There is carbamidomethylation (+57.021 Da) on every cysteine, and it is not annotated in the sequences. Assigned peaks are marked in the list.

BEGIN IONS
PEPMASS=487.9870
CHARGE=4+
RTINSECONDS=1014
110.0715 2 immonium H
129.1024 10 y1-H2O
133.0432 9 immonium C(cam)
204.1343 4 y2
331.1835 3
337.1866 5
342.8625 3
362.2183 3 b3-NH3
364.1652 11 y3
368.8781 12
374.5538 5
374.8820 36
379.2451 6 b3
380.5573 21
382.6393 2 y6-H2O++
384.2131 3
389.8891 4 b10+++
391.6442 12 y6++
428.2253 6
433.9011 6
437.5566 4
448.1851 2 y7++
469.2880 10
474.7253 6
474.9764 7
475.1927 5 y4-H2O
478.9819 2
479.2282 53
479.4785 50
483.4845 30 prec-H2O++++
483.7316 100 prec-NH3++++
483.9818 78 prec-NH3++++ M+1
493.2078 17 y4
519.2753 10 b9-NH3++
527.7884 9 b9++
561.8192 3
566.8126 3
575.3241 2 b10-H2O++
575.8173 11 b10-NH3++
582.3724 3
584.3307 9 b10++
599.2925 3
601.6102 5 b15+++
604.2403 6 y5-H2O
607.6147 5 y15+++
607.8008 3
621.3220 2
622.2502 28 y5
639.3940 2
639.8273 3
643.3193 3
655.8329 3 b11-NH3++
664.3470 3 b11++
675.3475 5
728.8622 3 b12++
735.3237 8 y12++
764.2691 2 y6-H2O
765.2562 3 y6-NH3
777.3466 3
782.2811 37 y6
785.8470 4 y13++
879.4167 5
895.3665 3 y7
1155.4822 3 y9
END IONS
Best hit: KIHTGEKPYICEECGK (99%)
PTMs: only the fixed ones
Precursor neutral mass: 1947.919 Da
Order taken from the database: I2-H3, G5-K7, P8-Y9

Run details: Fragmented by HCD. The sample consists of synthetic peptides.